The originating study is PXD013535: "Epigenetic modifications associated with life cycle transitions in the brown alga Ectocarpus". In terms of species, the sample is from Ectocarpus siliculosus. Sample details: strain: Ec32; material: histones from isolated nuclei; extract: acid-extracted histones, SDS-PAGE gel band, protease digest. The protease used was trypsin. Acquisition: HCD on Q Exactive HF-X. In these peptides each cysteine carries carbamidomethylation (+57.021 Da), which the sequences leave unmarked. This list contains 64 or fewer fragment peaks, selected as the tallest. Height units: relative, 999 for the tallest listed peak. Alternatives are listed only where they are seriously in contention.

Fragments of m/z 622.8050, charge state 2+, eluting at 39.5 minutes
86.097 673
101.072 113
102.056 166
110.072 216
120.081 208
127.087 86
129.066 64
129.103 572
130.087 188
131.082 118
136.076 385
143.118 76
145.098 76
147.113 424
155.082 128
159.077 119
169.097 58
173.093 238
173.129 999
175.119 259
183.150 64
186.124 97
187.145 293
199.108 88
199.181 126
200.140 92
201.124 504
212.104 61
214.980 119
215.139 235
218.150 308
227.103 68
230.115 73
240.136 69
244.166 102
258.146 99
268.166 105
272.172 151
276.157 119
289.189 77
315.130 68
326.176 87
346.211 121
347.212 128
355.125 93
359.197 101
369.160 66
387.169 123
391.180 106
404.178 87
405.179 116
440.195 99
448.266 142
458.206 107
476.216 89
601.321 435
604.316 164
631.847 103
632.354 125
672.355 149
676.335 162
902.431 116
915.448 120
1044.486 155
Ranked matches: {"SLEDQAPIDEK": "very high, 99%"}
Molecular formula: C52H85N13O22 | Precursor mass error: +1.8 ppm | Matched intensity: 44% | Bonds covered: 7 of 10 | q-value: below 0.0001 | Organism: Ectocarpus siliculosus | Precursor neutral mass: 1243.595 Da | Stretches of unproven order: S1-L2, D4-Q5, P7-I8
Fragment ions: 147.113: y1; 276.157: y2; 391.180: y3; 601.321: y5; 672.355: y6; 915.448: y8; 1044.486: y9; 201.124: b2; 129.103: y1-H2O; 130.087: y1-NH3; 258.146: y2-H2O; 173.129: a2; 315.130: internal DQA; 86.097: L/I immonium; 101.072: Q immonium; 102.056: E immonium